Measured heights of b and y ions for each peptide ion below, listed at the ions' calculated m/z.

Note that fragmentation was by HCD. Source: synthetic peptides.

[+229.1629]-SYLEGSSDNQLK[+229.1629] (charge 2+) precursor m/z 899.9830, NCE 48
317.202	999	b1+
376.276	350	y1+
480.266	659	b2+
489.360	130	y2+
593.350	260	b3+
617.418	20	y3+
722.392	150	b4+
731.461	40	y4+
779.414	70	b5+
866.446	30	b6+
1068.505	40	b8+
1182.548	10	b9+

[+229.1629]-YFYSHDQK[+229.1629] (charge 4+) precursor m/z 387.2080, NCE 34
376.276	480	y1+
378.714	759	y4++
393.234	20	b1+
422.230	330	y5++
503.761	180	y6++
504.334	709	y2+
540.302	210	b2+
619.361	999	y3+
756.420	60	y4+
843.452	30	y5+

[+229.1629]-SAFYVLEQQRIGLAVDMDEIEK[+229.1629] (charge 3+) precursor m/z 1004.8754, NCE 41
317.202	400	b1+
376.276	739	y1+
388.239	529	b2+
505.318	390	y2+
535.308	699	b3+
618.402	280	y3+
698.371	999	b4+
726.396	120	b10++
747.445	390	y4+
797.440	919	b5+
811.449	50	b12++
862.472	110	y5+
867.991	80	b13++
903.509	110	b14++
910.524	440	b6+
953.043	80	b15++
987.530	90	y15++
993.512	340	y6+
1010.557	280	b16++
1039.566	450	b7+
1133.591	260	b18++
1167.625	150	b8+
1198.112	100	b19++
1207.608	90	y8+
1239.659	80	y19++
1278.645	150	y9+
1313.193	60	y20++
1391.729	50	y10+
1448.750	120	y11+
1561.834	80	y12+

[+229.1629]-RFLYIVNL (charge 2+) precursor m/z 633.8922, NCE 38
132.102	90	y1+
246.145	310	y2+
345.213	40	y3+
386.271	110	b1+
405.247	729	b4++
461.789	999	b5++
511.323	569	b6++
533.340	80	b2+
568.345	470	b7++
646.424	90	b3+
809.487	529	b4+
922.571	509	b5+
1021.640	180	b6+
1135.682	60	b7+

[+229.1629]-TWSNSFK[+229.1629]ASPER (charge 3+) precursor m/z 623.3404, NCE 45
175.119	999	y1+
304.162	20	y2+
331.218	470	b1+
401.214	230	y3+
488.246	150	y4+
517.297	190	b2+
559.283	160	y5+
575.825	40	y8++
604.329	170	b3+
632.846	40	y9++
655.369	100	b7++
676.362	40	y10++
690.887	40	b8++
718.372	190	b4+
769.402	40	y11++
805.404	180	b5+
847.451	50	b11++
916.541	30	y6+
1150.642	40	y8+
1264.685	20	y9+
1351.717	40	y10+

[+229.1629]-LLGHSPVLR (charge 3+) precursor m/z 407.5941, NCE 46
175.119	529	y1+
242.666	39	y4++
288.203	157	y2+
343.254	999	b1+
387.271	176	y3+
456.338	588	b2+
467.290	78	b7++
484.324	274	y4+
513.360	764	b3+
571.356	98	y5+

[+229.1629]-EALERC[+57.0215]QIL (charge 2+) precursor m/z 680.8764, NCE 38
132.102	150	y1+
245.186	100	y2+
359.213	549	b1+
414.742	599	b5++
430.250	500	b2+
494.758	400	b6++
543.334	749	b3+
558.787	999	b7++
615.329	649	b8++
689.376	549	y5+
818.419	150	y6+
931.503	250	y7+
1002.540	649	y8+

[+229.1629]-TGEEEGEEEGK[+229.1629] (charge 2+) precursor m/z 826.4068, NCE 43
331.218	629	b1+
376.276	360	y1+
388.239	230	b2+
433.297	999	y2+
517.282	689	b3+
562.340	569	y3+
646.325	869	b4+
691.382	330	y4+
775.367	659	b5+
820.425	250	y5+
832.389	230	b6+
877.446	639	y6+
961.431	529	b7+
1006.489	250	y7+
1090.474	460	b8+

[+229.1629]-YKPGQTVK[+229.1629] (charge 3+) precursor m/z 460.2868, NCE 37
376.276	999	y1+
429.766	80	y6++
475.344	440	y2+
521.328	649	b2+
576.392	569	y3+
675.403	40	b4+
704.450	70	y4+
761.472	270	y5+

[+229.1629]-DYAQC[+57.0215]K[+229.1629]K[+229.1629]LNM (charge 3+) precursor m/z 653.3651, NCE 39
150.058	30	y1+
264.101	20	y2+
345.197	999	b1+
508.260	270	b2+
546.354	20	y5++
579.298	250	b3+
612.826	90	b6++
626.370	40	y6++
690.399	40	y7++
707.356	180	b4+
725.917	40	y8++
734.443	90	y4+
791.455	30	b7++
807.449	60	y9++
867.387	70	b5+

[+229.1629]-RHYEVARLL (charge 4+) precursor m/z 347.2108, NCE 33
132.102	70	y1+
175.115	50	b2+++
193.639	90	b1++
245.186	90	y2+
262.169	599	b2++
272.484	60	b4+++
343.700	390	b3++
381.219	410	b7+++
386.271	390	b1+
401.287	310	y3+
408.222	919	b4++
457.756	100	b5++
472.324	999	y4+
493.274	140	b6++
523.330	70	b2+
571.393	240	y5+
686.394	10	b3+
700.435	30	y6+
815.436	20	b4+

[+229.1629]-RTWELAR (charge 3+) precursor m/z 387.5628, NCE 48
175.119	999	y1+
193.639	120	b1++
244.163	60	b2++
246.156	370	y2+
337.203	50	b3++
359.240	310	y3+
386.271	30	b1+
401.724	110	b4++
487.319	20	b2+
488.283	230	y4+
673.398	10	b3+
674.362	60	y5+
775.410	40	y6+
802.441	20	b4+

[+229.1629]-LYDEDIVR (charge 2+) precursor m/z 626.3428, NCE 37
175.119	609	y1+
274.187	70	y2+
343.254	210	b1+
387.271	659	y3+
502.298	120	y4+
506.318	90	b2+
621.345	360	b3+
631.341	370	y5+
746.368	70	y6+
750.387	120	b4+
865.414	999	b5+
909.431	200	y7+
978.498	210	b6+
1077.567	110	b7+

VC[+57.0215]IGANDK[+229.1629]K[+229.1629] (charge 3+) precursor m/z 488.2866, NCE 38
260.106	250	b2+
367.270	260	y2++
373.190	10	b3+
376.276	100	y1+
424.784	50	y3++
481.805	130	y4++
517.324	120	y5++
545.835	999	y6++
602.377	659	y7++
682.392	110	y8++